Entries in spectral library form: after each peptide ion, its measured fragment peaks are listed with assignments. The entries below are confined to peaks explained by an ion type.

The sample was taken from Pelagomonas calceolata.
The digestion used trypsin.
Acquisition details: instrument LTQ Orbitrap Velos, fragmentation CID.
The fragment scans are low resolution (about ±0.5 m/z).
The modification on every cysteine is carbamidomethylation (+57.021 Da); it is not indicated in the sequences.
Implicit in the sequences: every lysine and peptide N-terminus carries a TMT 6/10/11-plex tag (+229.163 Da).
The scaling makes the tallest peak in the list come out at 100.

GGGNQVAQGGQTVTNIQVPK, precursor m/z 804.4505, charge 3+
376.24	2	y1
473.30	44	y2
474.30	8	y2 iso1
572.42	6	y3
573.59	1	y3 iso1
634.04	6	b12-H2O(2+)
700.47	10	y4
701.46	3	y4 iso1
742.40	3	b6
743.40	2	b6 iso1
856.81	33	b16(2+)
920.77	4	b17(2+)
941.53	4	b8
942.63	1	b8 iso1
970.42	100	b18(2+)
1028.64	3	y7
1029.67	2	y7 iso1
1183.65	1	b11
1383.70	4	b13
1384.77	2	b13 iso1
Confidence in the match: 99%

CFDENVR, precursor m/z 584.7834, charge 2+
175.12	5	y1
274.14	2	y2
362.15	7	a1
388.25	13	y3
389.21	3	y3 iso1
390.25	11	b1
499.27	7	y4-H2O
509.24	5	a2
517.27	100	y4
518.23	32	y4 iso1
537.24	11	b2
538.21	4	b2 iso1
632.23	6	y5
633.33	2	y5 iso1
652.32	88	b3
653.32	26	b3 iso1
779.39	9	y6
780.33	4	y6 iso1
781.35	17	b4
782.35	6	b4 iso1
895.44	20	b5
896.46	7	b5 iso1
994.47	15	b6
995.46	7	b6 iso1
Confidence in the match: 99%

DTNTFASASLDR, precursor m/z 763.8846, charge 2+
273.17	22	y2-NH3
345.24	55	b1
418.29	13	a2
446.39	18	b2
473.29	12	y4-NH3
490.31	10	y4
532.37	9	a3
560.36	35	b3
561.38	28	y5
630.36	7	y6-H2O
633.39	27	a4
643.41	24	b4-H2O
648.39	23	y6
649.57	8	y6 iso1
661.41	47	b4
662.35	17	b4 iso1
702.39	6	y7-NH3
719.47	45	y7
780.48	14	a5
790.44	12	b5-H2O
808.50	58	b5
809.47	17	b5 iso1
862.59	8	b6-NH3
866.54	39	y8
867.57	23	y8 iso1
879.57	62	b6
880.57	30	b6 iso1
948.56	16	b7-H2O
949.57	25	b7-NH3 or y9-H2O
966.61	33	b7
967.58	37	y9
968.61	16	y9 iso1
1019.66	16	b8-H2O
1020.62	11	b8-H2O iso1
1037.62	26	b8
1038.73	11	b8 iso1
1081.65	18	y10
1106.64	13	b9-H2O
1124.64	26	b9
1125.64	11	b9 iso1
1182.66	60	y11
1183.70	42	y11 iso1
1219.70	7	b10-H2O
1334.67	13	b11-H2O
1335.78	13	b11-NH3
1336.94	7	b11-NH3 iso1
1352.74	100	b11
1353.78	68	b11 iso1
Confidence in the match: 99%